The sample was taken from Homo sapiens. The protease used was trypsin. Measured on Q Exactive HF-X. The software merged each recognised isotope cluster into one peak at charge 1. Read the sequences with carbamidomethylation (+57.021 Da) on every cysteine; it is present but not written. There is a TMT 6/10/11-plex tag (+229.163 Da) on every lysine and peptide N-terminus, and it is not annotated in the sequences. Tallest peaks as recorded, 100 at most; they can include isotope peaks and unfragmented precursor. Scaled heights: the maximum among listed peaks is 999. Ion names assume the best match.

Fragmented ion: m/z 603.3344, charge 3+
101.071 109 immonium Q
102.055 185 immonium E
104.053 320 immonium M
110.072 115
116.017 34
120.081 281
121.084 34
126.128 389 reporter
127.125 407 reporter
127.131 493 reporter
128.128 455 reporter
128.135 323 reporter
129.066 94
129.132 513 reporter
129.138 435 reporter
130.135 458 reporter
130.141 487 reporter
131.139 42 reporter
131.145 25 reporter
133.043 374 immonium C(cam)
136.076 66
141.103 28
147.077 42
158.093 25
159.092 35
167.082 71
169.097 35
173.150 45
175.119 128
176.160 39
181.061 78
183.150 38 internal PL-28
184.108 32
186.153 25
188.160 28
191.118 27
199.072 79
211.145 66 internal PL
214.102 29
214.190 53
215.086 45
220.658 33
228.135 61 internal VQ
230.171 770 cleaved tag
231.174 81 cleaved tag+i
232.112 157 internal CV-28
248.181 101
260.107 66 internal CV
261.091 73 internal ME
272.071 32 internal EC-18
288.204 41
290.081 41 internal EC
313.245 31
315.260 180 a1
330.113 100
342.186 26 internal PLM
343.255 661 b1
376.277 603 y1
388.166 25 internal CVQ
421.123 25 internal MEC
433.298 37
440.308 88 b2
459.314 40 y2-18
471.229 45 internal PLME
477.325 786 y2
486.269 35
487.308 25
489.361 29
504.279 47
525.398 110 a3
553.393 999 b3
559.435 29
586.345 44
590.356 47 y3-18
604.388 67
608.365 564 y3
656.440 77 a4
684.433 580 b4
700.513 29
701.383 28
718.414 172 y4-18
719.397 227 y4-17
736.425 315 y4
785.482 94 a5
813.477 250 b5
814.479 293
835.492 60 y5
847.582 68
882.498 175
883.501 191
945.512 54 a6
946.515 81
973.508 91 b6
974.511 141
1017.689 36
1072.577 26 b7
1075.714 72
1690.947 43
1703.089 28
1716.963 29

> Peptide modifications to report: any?
No, there is none to report.

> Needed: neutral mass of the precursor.
Mass (neutral) 1806.981 Da, computed as (m/z − 1.00728) × 3.

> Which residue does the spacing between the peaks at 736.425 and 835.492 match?
The difference is 99.067, which corresponds to valine (V), residue mass 99.068.

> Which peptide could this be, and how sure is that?
LPLMECVQMTK (99%)

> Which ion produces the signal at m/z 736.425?
m/z 736.425 is identified as y4, representing the last 4 residues (QMTK), charge 1+.

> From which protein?
ATP-dependent 6-phosphofructokinase, liver type (PFKL, P17858), residues 346 to 356.